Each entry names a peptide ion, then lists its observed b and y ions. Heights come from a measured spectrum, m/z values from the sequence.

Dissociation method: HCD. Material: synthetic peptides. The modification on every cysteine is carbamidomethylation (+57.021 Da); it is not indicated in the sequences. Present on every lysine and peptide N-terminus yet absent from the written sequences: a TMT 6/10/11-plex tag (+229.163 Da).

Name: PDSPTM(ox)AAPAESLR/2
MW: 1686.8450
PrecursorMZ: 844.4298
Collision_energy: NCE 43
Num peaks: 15
175.1190 48 y1
288.2030 8 y2
375.2350 29 y3
442.2499 100 b2
504.2776 4 y4
529.2819 23 b3
575.3148 2 y5
626.3347 2 b4
672.3675 18 y6
727.3824 12 b5
743.4046 9 y7
814.4418 14 y8
874.4178 1 b6
945.4549 1 b7
1016.4920 2 b8

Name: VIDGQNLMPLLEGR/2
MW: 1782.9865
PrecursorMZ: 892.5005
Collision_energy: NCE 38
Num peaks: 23
175.1190 31 y1
232.1404 60 y2
329.2386 100 b1
361.1830 8 y3
442.3227 30 b2
474.2671 9 y4
557.3496 94 b3
587.3511 3 y5
614.3711 9 b4
684.4039 41 y6
742.4297 17 b5
815.4444 17 y7
856.4726 43 b6
928.5284 10 y8
969.5566 35 b7
1042.5714 8 y9
1100.5972 30 b8
1170.6300 3 y10
1227.6514 63 y11
1310.7340 4 b10
1342.6783 19 y12
1455.7625 20 y13
1552.8606 2 b12

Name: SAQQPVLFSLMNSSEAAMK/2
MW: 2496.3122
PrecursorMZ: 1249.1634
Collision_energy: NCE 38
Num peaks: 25
317.2022 24 b1
376.2757 50 y1
388.2393 35 b2
507.3162 33 y2
516.2979 79 b3
578.3533 29 y3
644.3565 100 b4
649.3904 29 y4
741.4092 11 b5
778.4330 8 y5
840.4777 33 b6
865.4651 10 y6
952.4971 12 y7
953.5618 27 b7
1066.5400 11 y8
1100.6301 12 b8
1187.6622 6 b9
1197.5806 12 y9
1300.7462 3 b10
1310.6646 6 y10
1397.6967 10 y11
1431.7867 2 b11
1544.7650 6 y12
1657.8491 3 y13
1853.9702 3 y15

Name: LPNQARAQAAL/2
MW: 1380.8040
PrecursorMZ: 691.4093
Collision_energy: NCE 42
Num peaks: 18
132.1019 8 y1
203.1390 8 y2
343.2543 99 b1
440.3070 3 b2
455.2770 12 b6^2
473.2718 1 y5
490.7956 2 b7^2
554.3500 16 b3
554.8249 9 b8^2
590.3434 4 b9^2
625.8620 3 b10^2
629.3729 5 y6
700.4100 8 y7
753.4457 11 b5
828.4686 8 y8
942.5115 9 y9
980.5839 2 b7
1039.5643 100 y10

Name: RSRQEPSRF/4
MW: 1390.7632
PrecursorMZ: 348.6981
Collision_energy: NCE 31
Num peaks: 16
166.0863 11 y1
193.6393 5 b1^2
210.4730 8 b3^3
237.1553 7 b2^2
253.1592 5 b4^3
253.6397 10 y4^2
296.1734 41 b5^3
315.2059 24 b3^2
322.1874 12 y2
328.5243 7 b6^3
357.5350 5 b7^3
409.2194 57 y3
503.7569 8 y8^2
506.2722 100 y4
635.3148 8 y5
763.3734 5 y6

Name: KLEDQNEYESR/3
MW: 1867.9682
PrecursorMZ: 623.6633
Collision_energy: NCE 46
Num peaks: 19
175.1190 56 y1
262.1510 70 y2
294.2177 16 b1^2
350.7597 12 b2^2
391.1936 6 y3
415.2810 21 b3^2
472.7945 100 b4^2
536.8238 32 b5^2
554.2569 26 y4
587.4281 8 b1
593.8452 41 b6^2
658.3665 14 b7^2
683.2995 9 y5
797.3424 9 y6
925.4010 25 y7
944.5817 7 b4
1040.4280 7 y8
1169.4706 4 y9
1282.5546 4 y10

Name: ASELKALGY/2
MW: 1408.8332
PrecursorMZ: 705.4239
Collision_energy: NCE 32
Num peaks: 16
182.0812 1 y1
239.1026 1 y2
301.2073 18 b1
388.2393 6 b2
494.3156 38 b5^2
517.2819 19 b3
529.8342 68 b6^2
586.3762 100 b7^2
614.8869 43 b8^2
630.3660 14 b4
780.4817 12 y5
893.5658 15 y6
987.6239 3 b5
1022.6083 6 y7
1058.6610 2 b6
1109.6404 23 y8

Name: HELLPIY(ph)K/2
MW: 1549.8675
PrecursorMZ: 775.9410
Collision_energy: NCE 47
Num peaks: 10
367.2291 57 b1
376.2757 28 y1
496.2717 100 b2
609.3558 46 b3
619.3054 16 y2
722.4398 13 b4
732.3895 5 y3
829.4422 25 y4
932.5767 1 b6
942.5263 3 y5

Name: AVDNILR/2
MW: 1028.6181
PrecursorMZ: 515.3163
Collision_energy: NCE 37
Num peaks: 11
175.1190 89 y1
288.2030 6 y2
301.2073 19 b1
315.6821 1 y5^2
400.2757 15 b2
401.2871 5 y3
629.3456 100 b4
630.3569 33 y5
729.4254 13 y6
742.4297 48 b5
855.5137 20 b6

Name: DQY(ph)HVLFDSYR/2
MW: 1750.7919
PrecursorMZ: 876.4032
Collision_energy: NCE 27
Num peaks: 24
175.1190 20 y1
338.1823 4 y2
345.1971 37 b1
425.2143 100 y3
473.2557 6 b2
533.2520 4 b6^2
540.2413 12 y4
664.2997 5 b8^2
687.3097 20 y5
704.3083 3 y10^2
707.8157 5 b9^2
716.2854 10 b3
789.3474 3 b10^2
800.3937 25 y6
853.3443 10 b4
899.4622 9 y7
952.4127 18 b5
1036.5210 7 y8
1065.4968 15 b6
1212.5652 8 b7
1279.5507 3 y9
1327.5922 47 b8
1407.6093 11 y10
1577.6875 3 b10

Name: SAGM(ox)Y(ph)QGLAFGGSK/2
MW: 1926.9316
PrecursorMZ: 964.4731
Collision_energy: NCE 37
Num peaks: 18
317.2022 77 b1
376.2757 63 y1
388.2393 62 b2
445.2608 40 b3
463.3078 30 y2
520.3292 45 y3
577.3507 100 y4
592.2962 12 b4
724.4191 90 y5
795.4562 84 y6
835.3259 4 b5
908.5403 25 y7
963.3845 5 b6
965.5618 50 y8
1093.6204 15 y9
1133.4900 12 b8
1204.5271 5 b9
1336.6500 10 y10

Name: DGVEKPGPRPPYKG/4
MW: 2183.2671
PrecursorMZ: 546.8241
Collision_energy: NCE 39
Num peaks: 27
345.1971 34 b1
347.2103 17 y4^2
395.7367 47 y5^2
402.2186 10 b2
433.2972 23 y2
465.6100 46 b9^3
473.7872 2 y6^2
494.2974 100 b5^2
501.2870 17 b3
518.9889 25 y10^3
522.3136 6 y7^2
542.8238 11 b6^2
562.0031 6 y11^3
571.3345 36 b7^2
595.0259 3 y12^3
596.3605 19 y3
599.3507 33 y9^2
614.0330 53 y13^3
619.8609 11 b8^2
630.3297 27 b4
693.4133 43 y4
697.9114 8 b9^2
790.4661 50 y5
842.5010 15 y11^2
876.4958 2 b12^2
987.5875 2 b5
1197.6942 4 y9